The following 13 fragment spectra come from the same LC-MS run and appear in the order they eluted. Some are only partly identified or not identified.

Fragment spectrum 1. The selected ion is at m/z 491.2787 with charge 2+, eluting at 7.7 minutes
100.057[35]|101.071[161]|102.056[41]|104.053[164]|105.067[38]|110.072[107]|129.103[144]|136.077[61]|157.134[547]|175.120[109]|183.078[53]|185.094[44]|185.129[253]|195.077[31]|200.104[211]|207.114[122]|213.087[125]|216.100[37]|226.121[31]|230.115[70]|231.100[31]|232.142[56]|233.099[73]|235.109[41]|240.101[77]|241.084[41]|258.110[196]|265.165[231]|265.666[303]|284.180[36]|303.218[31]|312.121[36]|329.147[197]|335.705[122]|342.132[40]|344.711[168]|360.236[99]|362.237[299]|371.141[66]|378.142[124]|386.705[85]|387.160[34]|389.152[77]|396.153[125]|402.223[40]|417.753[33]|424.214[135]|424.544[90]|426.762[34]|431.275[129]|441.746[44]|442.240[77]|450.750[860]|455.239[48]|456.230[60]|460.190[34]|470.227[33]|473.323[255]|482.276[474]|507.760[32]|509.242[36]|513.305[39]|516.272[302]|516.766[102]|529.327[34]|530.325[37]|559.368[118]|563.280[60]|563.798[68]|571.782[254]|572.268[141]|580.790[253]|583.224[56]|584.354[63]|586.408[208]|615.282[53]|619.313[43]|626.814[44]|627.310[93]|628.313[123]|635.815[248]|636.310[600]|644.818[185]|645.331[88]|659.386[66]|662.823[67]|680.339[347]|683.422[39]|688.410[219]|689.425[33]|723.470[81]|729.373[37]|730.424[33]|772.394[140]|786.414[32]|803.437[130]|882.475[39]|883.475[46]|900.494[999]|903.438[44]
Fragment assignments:
m/z 175.12: y1+
m/z 232.14: y2+
m/z 360.24: y3+
m/z 473.32: y4+
m/z 586.41: y5+
m/z 723.47: y6+
m/z 362.24: y6++
m/z 426.76: y7++
m/z 396.15: b3+
m/z 509.24: b4+
m/z 417.75: y7-H2O++
m/z 241.08: b2-H2O+
m/z 378.14: b3-H2O+
m/z 102.06: a1+
m/z 231.10: a2+
m/z 482.28: precursor-H2O++
m/z 110.07: imm(H)
Peptide call: EEHLLKGR, strong

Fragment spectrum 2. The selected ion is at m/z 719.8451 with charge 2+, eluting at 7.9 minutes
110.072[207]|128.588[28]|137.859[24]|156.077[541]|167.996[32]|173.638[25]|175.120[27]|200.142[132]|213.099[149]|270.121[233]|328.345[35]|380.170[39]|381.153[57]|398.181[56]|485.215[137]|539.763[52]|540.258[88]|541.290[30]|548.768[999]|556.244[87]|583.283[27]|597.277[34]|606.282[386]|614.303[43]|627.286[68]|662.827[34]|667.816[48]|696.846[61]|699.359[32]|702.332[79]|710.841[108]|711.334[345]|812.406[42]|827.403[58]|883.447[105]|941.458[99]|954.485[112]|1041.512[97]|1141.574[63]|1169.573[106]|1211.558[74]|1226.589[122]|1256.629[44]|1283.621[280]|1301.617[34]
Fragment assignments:
m/z 156.08: y1+
m/z 213.10: y2+
m/z 270.12: y3+
m/z 398.18: y4+
m/z 485.22: y5+
m/z 556.24: y6+
m/z 627.29: y7+
m/z 548.77: y12++
m/z 1211.56: y13+
m/z 606.28: y13++
m/z 662.83: y14++
m/z 812.41: b8+
m/z 883.45: b9+
m/z 954.49: b10+
m/z 1041.51: b11+
m/z 1169.57: b12+
m/z 1226.59: b13+
m/z 1283.62: b14+
m/z 380.17: y4-H2O+
m/z 381.15: y4-NH3+
m/z 539.76: y12-H2O++
m/z 540.26: y12-NH3++
m/z 597.28: y13-H2O++
m/z 200.14: a2+
m/z 1141.57: a12+
m/z 710.84: precursor-H2O++
m/z 711.33: precursor-NH3++
m/z 110.07: imm(H)
Peptide call: NIN[+0.9840]NRGAAAASQGGH, strong; NINN[+0.9840]RGAAAASQGGH, very weak
The fragments leave the site open.

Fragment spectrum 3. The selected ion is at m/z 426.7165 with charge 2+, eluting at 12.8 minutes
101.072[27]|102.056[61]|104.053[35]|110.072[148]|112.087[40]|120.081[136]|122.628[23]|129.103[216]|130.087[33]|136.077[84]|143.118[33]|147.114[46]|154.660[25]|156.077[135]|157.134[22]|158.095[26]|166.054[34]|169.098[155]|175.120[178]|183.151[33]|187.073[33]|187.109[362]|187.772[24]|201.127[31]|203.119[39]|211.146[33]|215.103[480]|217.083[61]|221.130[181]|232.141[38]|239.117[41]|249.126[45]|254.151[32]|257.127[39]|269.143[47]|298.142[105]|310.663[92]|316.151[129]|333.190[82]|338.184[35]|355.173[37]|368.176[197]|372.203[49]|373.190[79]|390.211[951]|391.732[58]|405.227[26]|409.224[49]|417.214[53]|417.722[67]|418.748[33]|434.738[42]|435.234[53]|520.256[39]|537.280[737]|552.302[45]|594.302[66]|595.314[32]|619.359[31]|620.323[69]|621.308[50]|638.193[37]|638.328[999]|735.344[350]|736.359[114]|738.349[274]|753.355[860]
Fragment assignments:
m/z 175.12: y1+
m/z 232.14: y2+
m/z 333.19: y3+
m/z 390.21: y4+
m/z 537.28: y5+
m/z 269.14: y5++
m/z 638.33: y6+
m/z 753.36: y7+
m/z 215.10: b2+
m/z 316.15: b3+
m/z 158.10: y1-NH3+
m/z 372.20: y4-H2O+
m/z 520.26: y5-NH3+
m/z 620.32: y6-H2O+
m/z 621.31: y6-NH3+
m/z 310.66: y6-H2O++
m/z 735.34: y7-H2O+
m/z 368.18: y7-H2O++
m/z 298.14: b3-H2O+
m/z 187.11: a2+
m/z 217.08: internal-DT
m/z 221.13: internal-TF-CO
m/z 249.13: internal-TF
m/z 112.09: imm(R-NH3)
m/z 120.08: imm(F)
Peptide call: VDTFGTGR, very strong

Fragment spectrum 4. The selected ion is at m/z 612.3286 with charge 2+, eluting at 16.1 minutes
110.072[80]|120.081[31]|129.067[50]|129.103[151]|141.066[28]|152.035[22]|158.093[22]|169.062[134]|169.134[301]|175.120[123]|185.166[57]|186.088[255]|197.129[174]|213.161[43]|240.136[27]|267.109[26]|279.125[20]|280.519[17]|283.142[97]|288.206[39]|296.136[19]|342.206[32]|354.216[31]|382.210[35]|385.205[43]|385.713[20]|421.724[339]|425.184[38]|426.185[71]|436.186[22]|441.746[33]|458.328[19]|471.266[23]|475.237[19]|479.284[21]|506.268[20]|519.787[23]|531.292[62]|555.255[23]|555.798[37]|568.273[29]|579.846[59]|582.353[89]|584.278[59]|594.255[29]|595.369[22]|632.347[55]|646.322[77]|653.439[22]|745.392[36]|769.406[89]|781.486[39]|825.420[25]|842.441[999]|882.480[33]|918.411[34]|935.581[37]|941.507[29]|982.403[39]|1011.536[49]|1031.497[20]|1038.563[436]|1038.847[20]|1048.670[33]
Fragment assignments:
m/z 175.12: y1+
m/z 288.21: y2+
m/z 531.29: y4+
m/z 646.32: y5+
m/z 745.39: y6+
m/z 842.44: y7+
m/z 421.72: y7++
m/z 941.51: y8+
m/z 1038.56: y9+
m/z 519.79: y9++
m/z 186.09: b2+
m/z 283.14: b3+
m/z 382.21: b4+
m/z 825.42: y7-NH3+
m/z 169.06: b2-NH3+
m/z 158.09: a2+
m/z 354.22: a4+
m/z 169.13: internal-PV-CO
m/z 197.13: internal-PV
Peptide call: GQPVPVDNEIR, very strong

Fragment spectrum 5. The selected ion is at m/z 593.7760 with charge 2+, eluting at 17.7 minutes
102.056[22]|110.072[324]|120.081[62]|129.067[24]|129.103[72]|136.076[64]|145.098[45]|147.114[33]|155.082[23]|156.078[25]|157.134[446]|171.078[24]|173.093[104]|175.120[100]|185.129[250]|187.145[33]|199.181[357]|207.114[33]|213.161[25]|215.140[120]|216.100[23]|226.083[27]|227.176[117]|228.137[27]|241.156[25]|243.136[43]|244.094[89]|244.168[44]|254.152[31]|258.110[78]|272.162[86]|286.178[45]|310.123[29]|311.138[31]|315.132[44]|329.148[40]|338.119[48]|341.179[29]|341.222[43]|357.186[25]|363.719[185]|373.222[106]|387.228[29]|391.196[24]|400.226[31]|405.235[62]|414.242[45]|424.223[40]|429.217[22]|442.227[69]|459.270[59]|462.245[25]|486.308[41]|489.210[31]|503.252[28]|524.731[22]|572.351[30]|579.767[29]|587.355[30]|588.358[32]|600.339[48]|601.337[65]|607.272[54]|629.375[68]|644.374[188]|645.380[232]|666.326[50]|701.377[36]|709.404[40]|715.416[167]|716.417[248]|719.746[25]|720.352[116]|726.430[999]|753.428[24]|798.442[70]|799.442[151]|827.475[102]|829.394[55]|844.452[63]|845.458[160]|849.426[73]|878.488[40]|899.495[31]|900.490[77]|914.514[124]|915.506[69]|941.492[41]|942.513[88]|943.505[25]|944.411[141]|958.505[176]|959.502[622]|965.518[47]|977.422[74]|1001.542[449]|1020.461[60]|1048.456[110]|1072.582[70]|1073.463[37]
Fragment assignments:
m/z 175.12: y1+
m/z 666.33: y5+
m/z 829.39: y6+
m/z 944.41: y7+
m/z 1073.46: y8+
m/z 243.14: b2+
m/z 215.14: a2+
m/z 102.06: imm(E)
m/z 136.08: imm(Y)
Peptide call: LEDYYQEAR, strong

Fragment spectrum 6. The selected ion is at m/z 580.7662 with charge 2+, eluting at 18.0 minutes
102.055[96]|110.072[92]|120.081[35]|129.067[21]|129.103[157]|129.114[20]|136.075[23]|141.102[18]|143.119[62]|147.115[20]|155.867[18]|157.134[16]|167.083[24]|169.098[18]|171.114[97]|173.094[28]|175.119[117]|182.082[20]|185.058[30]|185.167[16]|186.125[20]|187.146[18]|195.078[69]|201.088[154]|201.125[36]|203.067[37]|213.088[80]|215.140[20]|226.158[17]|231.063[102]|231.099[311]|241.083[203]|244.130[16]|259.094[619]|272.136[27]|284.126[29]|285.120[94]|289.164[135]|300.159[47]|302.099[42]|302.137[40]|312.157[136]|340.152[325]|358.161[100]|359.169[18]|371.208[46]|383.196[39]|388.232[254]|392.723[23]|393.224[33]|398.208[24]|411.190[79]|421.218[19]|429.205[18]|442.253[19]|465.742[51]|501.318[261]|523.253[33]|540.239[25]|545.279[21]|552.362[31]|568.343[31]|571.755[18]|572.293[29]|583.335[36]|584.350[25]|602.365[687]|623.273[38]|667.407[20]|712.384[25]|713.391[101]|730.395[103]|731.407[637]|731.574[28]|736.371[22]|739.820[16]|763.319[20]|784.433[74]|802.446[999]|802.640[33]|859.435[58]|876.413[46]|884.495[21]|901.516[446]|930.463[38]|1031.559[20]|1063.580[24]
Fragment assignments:
m/z 285.12: y2+
m/z 398.21: y3+
m/z 545.28: y4+
m/z 730.40: y6+
m/z 859.44: y7+
m/z 930.46: y8+
m/z 465.74: y8++
m/z 523.25: y9++
m/z 231.06: b2+
m/z 302.10: b3+
m/z 763.32: b7+
m/z 876.41: b8+
m/z 712.38: y6-H2O+
m/z 421.22: y7-H2O++
m/z 203.07: a2+
m/z 571.76: precursor-H2O++
m/z 102.06: imm(E)
m/z 110.07: imm(H)
m/z 120.08: imm(F)
Peptide call: DDAEGKFLHE, moderate

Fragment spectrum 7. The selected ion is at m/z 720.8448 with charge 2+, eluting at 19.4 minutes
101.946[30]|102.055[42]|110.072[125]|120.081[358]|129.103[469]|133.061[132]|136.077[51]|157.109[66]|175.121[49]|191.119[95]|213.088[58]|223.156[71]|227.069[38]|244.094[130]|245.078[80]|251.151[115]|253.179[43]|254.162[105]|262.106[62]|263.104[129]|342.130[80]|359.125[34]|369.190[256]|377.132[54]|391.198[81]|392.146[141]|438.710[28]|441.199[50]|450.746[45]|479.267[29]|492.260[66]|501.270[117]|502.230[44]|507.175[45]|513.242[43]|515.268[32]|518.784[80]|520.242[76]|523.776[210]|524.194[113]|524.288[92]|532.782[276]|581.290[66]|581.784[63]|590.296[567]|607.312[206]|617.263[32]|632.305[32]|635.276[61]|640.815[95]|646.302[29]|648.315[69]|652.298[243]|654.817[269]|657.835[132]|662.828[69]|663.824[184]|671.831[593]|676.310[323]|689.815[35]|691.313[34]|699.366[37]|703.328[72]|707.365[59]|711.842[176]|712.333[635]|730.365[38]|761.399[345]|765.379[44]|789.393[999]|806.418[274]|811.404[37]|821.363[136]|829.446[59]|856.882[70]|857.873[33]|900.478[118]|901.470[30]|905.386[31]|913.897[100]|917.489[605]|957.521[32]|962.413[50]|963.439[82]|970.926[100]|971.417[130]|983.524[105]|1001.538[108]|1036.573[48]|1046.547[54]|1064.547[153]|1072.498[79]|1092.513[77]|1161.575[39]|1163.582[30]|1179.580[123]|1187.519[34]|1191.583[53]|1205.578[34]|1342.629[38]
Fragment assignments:
m/z 133.06: y1+
m/z 262.11: y2+
m/z 377.13: y3+
m/z 524.19: y4+
m/z 652.30: y5+
m/z 765.38: y6+
m/z 1072.50: y9+
m/z 1187.52: y10+
m/z 254.16: b2+
m/z 369.19: b3+
m/z 513.24: b5+
m/z 676.31: b6+
m/z 789.39: b7+
m/z 917.49: b8+
m/z 1064.55: b9+
m/z 532.78: b9++
m/z 1179.58: b10+
m/z 590.30: b10++
m/z 654.82: b11++
m/z 244.09: y2-H2O+
m/z 245.08: y2-NH3+
m/z 359.13: y3-H2O+
m/z 507.18: y4-NH3+
m/z 635.28: y5-NH3+
m/z 1046.55: b9-H2O+
m/z 523.78: b9-H2O++
m/z 1161.58: b10-H2O+
m/z 581.29: b10-H2O++
m/z 581.78: b10-NH3++
m/z 646.30: b11-NH3++
m/z 648.32: a6+
m/z 761.40: a7+
m/z 711.84: precursor-H2O++
m/z 712.33: precursor-NH3++
m/z 213.09: internal-PD
m/z 263.10: internal-FD
m/z 391.20: internal-KFD
m/z 392.15: internal-FDE
m/z 520.24: internal-KFDE
m/z 102.06: imm(E)
m/z 120.08: imm(F)
m/z 136.08: imm(Y)
Peptide call: RPDGSYIKFDEN, very strong

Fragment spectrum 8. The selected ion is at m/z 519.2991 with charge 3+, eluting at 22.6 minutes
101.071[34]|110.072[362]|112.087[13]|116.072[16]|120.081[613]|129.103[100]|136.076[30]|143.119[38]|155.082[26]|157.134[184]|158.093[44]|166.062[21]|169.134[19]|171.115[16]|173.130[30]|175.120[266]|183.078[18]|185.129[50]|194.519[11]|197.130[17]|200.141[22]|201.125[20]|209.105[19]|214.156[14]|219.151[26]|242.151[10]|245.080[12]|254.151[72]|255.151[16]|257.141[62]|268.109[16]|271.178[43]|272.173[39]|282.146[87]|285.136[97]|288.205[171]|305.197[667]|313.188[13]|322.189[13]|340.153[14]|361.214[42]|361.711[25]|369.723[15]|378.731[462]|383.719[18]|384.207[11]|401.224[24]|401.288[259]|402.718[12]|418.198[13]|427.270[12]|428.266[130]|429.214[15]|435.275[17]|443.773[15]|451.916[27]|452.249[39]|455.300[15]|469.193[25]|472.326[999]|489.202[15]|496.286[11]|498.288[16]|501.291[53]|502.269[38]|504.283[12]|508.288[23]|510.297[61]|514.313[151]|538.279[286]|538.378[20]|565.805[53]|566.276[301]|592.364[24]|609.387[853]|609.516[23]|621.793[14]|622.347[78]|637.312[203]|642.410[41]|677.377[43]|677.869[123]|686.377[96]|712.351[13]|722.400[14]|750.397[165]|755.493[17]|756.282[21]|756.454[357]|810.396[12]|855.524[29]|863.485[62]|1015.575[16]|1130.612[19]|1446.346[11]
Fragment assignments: -
Peptide call: unidentified

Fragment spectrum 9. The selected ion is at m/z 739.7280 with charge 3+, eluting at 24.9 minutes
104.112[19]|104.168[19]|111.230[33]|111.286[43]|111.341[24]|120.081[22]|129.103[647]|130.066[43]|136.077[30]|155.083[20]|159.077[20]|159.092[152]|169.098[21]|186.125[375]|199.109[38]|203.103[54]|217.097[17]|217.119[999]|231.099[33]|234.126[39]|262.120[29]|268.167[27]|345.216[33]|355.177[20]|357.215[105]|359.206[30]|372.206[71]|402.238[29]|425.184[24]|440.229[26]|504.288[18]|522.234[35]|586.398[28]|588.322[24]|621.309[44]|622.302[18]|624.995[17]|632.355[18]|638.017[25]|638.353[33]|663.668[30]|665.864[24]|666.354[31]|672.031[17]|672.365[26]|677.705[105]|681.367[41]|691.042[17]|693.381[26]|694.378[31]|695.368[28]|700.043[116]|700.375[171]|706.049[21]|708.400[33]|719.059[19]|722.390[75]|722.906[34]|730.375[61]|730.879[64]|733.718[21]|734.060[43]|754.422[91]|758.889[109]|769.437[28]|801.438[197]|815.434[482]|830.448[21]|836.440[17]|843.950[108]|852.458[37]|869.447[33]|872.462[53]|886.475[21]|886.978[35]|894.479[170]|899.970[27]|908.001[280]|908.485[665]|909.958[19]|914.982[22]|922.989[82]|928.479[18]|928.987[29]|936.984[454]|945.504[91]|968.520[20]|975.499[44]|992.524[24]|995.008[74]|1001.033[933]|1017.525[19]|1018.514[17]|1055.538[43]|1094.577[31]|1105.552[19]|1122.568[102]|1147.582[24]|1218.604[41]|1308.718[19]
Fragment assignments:
m/z 217.12: y2+
m/z 345.22: y3+
m/z 402.24: y4+
m/z 588.32: y5+
m/z 677.71: y18+++
m/z 440.23: b4+
m/z 693.38: b6+
m/z 665.86: b12++
m/z 730.38: b13++
m/z 758.89: b14++
m/z 815.43: b15++
m/z 908.49: b16++
m/z 936.98: b17++
m/z 1001.03: b18++
m/z 199.11: y2-H2O+
m/z 869.45: y8-H2O+
m/z 1017.53: b9-NH3+
m/z 899.97: b16-NH3++
m/z 928.48: b17-NH3++
m/z 992.52: b18-NH3++
m/z 159.08: a2+
m/z 733.72: precursor-H2O+++
m/z 734.06: precursor-NH3+++
m/z 169.10: internal-PA
m/z 186.13: internal-GK
m/z 372.21: internal-WGK
m/z 120.08: imm(F)
m/z 159.09: imm(W)
m/z 730.88: b13++ 13C
m/z 928.99: b17-NH3++ 13C
Peptide call: GEPRPRPPFPAQEGLWGKPT, strong

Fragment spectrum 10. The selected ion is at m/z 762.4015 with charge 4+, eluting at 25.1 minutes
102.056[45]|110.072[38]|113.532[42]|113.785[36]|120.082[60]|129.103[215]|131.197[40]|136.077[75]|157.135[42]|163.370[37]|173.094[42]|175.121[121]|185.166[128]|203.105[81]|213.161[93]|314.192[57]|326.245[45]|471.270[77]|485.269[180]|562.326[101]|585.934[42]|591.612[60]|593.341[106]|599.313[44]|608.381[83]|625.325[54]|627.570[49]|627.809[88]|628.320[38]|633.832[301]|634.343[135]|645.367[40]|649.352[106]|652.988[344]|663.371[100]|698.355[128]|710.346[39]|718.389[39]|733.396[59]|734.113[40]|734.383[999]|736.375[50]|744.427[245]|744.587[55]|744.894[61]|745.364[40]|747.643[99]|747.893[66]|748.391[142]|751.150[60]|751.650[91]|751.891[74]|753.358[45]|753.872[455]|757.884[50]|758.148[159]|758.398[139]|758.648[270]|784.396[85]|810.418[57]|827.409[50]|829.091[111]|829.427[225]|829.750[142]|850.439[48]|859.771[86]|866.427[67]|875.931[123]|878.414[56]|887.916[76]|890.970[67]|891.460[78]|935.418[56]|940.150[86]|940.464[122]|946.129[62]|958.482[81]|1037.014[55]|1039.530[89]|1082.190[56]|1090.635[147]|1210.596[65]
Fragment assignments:
m/z 175.12: y1+
m/z 471.27: y5+
m/z 314.19: y6++
m/z 485.27: y10++
m/z 633.83: y13++
m/z 698.36: y14++
m/z 827.41: y16++
m/z 875.93: y17++
m/z 829.09: y24+++
m/z 213.16: b2+
m/z 326.25: b3+
m/z 562.33: b5+
m/z 890.97: b16++
m/z 1039.53: b19++
m/z 1210.60: b23++
m/z 810.42: y8-NH3+
m/z 625.33: y13-NH3++
m/z 753.87: y15-H2O++
m/z 185.17: a2+
m/z 757.88: precursor-H2O++++
m/z 758.15: precursor-NH3++++
m/z 102.06: imm(E)
m/z 758.40: precursor-NH3++++ 13C
m/z 758.65: precursor-NH3++++ 13C2
m/z 829.43: y24+++ 13C
Peptide call: LVLVDRPAPEALPEEEPAEAAAERPAGAR with a sodium ion in place of a proton (+21.982 Da); the site is not settled, weak

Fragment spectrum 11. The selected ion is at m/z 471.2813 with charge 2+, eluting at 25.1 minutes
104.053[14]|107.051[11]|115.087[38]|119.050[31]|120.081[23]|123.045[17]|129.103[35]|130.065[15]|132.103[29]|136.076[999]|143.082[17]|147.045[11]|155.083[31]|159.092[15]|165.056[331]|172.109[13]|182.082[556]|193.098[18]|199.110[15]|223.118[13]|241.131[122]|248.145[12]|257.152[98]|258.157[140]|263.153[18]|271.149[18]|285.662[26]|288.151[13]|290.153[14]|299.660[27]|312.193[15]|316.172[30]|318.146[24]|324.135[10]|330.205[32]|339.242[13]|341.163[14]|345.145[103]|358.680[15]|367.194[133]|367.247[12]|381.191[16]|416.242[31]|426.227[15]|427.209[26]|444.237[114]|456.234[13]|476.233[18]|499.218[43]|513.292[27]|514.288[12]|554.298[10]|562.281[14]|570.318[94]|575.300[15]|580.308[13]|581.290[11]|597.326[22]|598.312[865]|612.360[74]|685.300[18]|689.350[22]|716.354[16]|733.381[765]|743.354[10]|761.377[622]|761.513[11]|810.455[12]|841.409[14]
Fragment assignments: -
Peptide call: no confident match

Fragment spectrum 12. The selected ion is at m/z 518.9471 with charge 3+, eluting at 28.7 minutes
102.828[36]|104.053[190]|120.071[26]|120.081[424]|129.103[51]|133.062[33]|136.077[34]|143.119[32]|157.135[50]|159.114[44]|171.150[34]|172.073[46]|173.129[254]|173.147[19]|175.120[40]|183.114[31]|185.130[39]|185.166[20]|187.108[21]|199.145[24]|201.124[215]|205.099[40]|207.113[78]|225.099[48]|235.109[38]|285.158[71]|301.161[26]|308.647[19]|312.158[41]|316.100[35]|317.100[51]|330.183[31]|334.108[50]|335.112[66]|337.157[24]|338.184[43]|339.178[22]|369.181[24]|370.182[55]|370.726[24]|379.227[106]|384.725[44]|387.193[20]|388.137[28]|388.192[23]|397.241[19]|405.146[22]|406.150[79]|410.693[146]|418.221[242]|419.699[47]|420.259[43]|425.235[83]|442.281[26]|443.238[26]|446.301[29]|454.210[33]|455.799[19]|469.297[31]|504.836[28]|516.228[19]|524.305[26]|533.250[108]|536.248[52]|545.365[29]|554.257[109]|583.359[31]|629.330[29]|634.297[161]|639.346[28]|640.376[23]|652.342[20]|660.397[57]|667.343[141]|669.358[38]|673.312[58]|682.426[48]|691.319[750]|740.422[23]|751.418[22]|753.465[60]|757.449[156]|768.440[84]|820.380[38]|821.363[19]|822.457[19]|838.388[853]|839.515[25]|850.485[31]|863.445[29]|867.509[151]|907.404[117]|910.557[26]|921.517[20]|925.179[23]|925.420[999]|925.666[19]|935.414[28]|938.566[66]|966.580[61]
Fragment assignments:
m/z 446.30: y4+
m/z 545.37: y5+
m/z 660.40: y6+
m/z 757.45: y7+
m/z 379.23: y7++
m/z 225.10: b2+
m/z 338.18: b3+
m/z 554.26: b5+
m/z 667.34: b6+
m/z 129.10: y1-H2O+
m/z 740.42: y7-NH3+
m/z 536.25: b5-H2O+
m/z 652.34: b12-H2O++
m/z 639.35: a6+
m/z 104.05: imm(M)
Peptide call: SHISEIMPDVLVSK, strong

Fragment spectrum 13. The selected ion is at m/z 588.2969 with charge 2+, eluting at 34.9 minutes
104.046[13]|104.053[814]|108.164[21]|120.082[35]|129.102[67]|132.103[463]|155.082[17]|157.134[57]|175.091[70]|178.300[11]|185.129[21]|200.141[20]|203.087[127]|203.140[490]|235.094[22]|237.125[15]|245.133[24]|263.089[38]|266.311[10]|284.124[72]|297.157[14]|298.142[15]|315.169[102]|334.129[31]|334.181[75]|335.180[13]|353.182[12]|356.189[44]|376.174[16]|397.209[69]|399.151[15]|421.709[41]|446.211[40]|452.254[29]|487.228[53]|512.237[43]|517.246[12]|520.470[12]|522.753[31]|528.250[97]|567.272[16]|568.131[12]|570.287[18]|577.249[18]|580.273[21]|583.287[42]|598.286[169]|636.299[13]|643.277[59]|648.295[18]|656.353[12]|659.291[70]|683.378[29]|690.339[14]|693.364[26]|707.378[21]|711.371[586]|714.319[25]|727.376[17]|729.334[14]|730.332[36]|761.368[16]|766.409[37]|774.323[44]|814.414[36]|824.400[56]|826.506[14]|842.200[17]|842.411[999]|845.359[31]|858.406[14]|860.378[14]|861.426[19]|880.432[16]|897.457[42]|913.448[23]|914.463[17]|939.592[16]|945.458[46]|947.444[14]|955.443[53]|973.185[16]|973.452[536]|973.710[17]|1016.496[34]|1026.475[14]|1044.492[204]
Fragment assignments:
m/z 132.10: y1+
m/z 203.14: y2+
m/z 334.18: y3+
m/z 861.43: y8+
m/z 200.14: b2+
m/z 315.17: b3+
m/z 598.29: b6+
m/z 711.37: b7+
m/z 356.19: b7++
m/z 842.41: b8+
m/z 421.71: b8++
m/z 973.45: b9+
m/z 487.23: b9++
m/z 1044.49: b10+
m/z 522.75: b10++
m/z 185.13: y2-H2O+
m/z 297.16: b3-H2O+
m/z 298.14: b3-NH3+
m/z 580.27: b6-H2O+
m/z 693.36: b7-H2O+
m/z 824.40: b8-H2O+
m/z 955.44: b9-H2O+
m/z 1026.48: b10-H2O+
m/z 570.29: a6+
m/z 683.38: a7+
m/z 814.41: a8+
m/z 945.46: a9+
m/z 1016.50: a10+
m/z 155.08: internal-PG
m/z 175.09: internal-MA-CO
m/z 203.09: internal-MA
m/z 235.09: internal-MM-CO
m/z 245.13: internal-LM
m/z 263.09: internal-MM
m/z 284.12: internal-ADP
m/z 334.13: internal-MMA
m/z 376.17: internal-LMM
m/z 397.21: internal-PGEL
m/z 399.15: internal-DPGE
m/z 528.25: internal-PGELM
m/z 659.29: internal-PGELMM
m/z 104.05: imm(M)
Peptide call: KADPGELMMAL, very strong

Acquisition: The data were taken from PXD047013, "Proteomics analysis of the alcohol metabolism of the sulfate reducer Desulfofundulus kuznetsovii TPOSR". Sample species: Desulfofundulus sp. TPOSR. The proteins underwent trypsin digestion. MS2 spectra: HCD, acquired on Orbitrap Exploris 480.